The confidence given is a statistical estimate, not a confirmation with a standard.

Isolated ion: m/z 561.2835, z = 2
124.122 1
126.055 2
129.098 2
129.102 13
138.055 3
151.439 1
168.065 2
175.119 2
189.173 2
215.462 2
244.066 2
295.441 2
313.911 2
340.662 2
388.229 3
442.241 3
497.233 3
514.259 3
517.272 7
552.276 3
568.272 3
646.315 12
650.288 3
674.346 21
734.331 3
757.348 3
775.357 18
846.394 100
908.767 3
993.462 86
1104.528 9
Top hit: KFAEEENVR [99%]
Formula: C48H76N14O17 | Calculated mass: 1120.5513 Da | Precursor error: +1.0 ppm | Matched intensity: 74% | Residues the ladder does not order: N7-V8
What each peak is:
124.122 1 none
126.055 2 none
129.098 2 none
129.102 13 none
138.055 3 none
151.439 1 none
168.065 2 none
175.119 2 y1
189.173 2 none
215.462 2 none
244.066 2 none
295.441 2 none
313.911 2 none
340.662 2 none
388.229 3 y3
442.241 3 none
497.233 3 y8^2
514.259 3 none
517.272 7 y4
552.276 3 parent-18^2
568.272 3 none
646.315 12 y5
650.288 3 none
674.346 21 none
734.331 3 b6
757.348 3 y6-18
775.357 18 y6
846.394 100 y7
908.767 3 none
993.462 86 y8
1104.528 9 none

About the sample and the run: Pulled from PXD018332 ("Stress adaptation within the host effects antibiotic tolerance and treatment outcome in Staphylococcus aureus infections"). Species: Staphylococcus aureus. Conditions of this sample: extract: insoluble protein fraction, trypsin digest. The proteins underwent trypsin digestion. The instrument in this experiment was Q Exactive.